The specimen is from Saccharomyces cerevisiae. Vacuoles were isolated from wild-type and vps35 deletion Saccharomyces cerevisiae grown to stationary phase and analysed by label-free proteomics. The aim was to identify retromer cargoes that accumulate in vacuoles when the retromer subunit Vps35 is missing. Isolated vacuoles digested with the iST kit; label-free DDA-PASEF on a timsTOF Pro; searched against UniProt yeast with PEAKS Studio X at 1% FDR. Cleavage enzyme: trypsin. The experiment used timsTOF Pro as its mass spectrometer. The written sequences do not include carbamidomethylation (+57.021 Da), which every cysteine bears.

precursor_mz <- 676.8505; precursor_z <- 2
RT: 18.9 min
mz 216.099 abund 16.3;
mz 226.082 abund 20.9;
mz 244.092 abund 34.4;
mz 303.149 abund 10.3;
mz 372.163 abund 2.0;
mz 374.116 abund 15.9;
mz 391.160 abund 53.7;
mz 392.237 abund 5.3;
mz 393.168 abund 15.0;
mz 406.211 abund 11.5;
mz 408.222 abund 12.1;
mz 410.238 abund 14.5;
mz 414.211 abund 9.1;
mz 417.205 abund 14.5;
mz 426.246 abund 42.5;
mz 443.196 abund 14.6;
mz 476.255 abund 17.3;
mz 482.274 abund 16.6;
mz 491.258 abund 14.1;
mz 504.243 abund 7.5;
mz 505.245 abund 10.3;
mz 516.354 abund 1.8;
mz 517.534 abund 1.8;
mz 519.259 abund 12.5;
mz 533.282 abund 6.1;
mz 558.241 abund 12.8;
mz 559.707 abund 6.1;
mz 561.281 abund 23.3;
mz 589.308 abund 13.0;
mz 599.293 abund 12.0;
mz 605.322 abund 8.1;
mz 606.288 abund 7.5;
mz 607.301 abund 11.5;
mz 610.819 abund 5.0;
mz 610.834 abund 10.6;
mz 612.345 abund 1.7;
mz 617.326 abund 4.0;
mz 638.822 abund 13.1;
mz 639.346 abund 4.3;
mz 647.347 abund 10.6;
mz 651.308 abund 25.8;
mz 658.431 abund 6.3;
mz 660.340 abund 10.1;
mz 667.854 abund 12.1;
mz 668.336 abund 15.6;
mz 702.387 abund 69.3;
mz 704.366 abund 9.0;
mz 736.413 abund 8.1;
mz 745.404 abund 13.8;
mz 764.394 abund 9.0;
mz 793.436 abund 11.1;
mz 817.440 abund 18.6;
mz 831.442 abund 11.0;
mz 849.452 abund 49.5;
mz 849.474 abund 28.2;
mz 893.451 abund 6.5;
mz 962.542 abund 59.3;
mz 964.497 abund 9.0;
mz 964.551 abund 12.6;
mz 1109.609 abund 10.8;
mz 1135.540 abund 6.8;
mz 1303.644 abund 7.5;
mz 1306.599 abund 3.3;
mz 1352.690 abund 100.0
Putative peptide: DQFLFIYHAAK - 99%
Modified residues: none
Chemical formula: C66H93N15O16
Precursor error: -4.5 ppm
Matched intensity: 55%
Bond coverage: 7 of 10
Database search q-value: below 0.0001
Protein match: Tyrosine-protein phosphatase 1 (PTP1, P25044)
Organism: Saccharomyces cerevisiae
Residues whose order the peaks leave open: D1-Q2, H8-A9, A10-K11
Assignments: 426.25 y4, 589.31 y5, 702.39 y6, 849.45 y7, 962.54 y8, 1109.61 y9, 244.09 b2, 391.16 b3, 504.24 b4, 651.31 b5, 764.39 b6, 1135.54 b9, 226.08 b2-H2O, 216.10 a2, 668.34 p-NH3^2, 1352.69 p, 372.16 int. YHA, 414.21 int. IYH, 561.28 int. FIYH